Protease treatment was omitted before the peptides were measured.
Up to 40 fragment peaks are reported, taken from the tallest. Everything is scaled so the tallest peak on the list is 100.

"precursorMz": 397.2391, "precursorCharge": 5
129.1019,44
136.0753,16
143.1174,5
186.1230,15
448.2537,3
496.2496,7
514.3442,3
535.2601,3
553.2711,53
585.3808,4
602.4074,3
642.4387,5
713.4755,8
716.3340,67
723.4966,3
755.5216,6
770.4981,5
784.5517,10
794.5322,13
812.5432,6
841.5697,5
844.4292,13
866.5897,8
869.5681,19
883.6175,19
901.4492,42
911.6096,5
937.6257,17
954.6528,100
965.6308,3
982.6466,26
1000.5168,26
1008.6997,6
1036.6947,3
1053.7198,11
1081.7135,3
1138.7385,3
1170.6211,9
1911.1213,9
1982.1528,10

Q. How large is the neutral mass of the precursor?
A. (m/z − 1.00728) × 5 = 1981.159 Da.

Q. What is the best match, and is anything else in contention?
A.
1) AKRTKKVGIVGKYGTRYG | secure

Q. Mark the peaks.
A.
ion	m/z
immonium Y	136.0753
internal GK	186.1230
internal VGKY	448.2537
y(4)	496.2496
internal KRTK	514.3442
y(5)-H2O	535.2601
y(5)	553.2711
b(5)	585.3808
b(6)	713.4755
y(6)	716.3340
a(7)	784.5517
b(7)-H2O	794.5322
b(7)	812.5432
a(8)	841.5697
y(7)	844.4292
b(8)	869.5681
y(8)	901.4492
a(9)	954.6528
b(9)-NH3	965.6308
b(9)	982.6466
y(9)	1000.5168
a(10)	1053.7198
b(10)	1081.7135
b(11)	1138.7385
y(11)	1170.6211
y(17)	1911.1213
p	1982.1528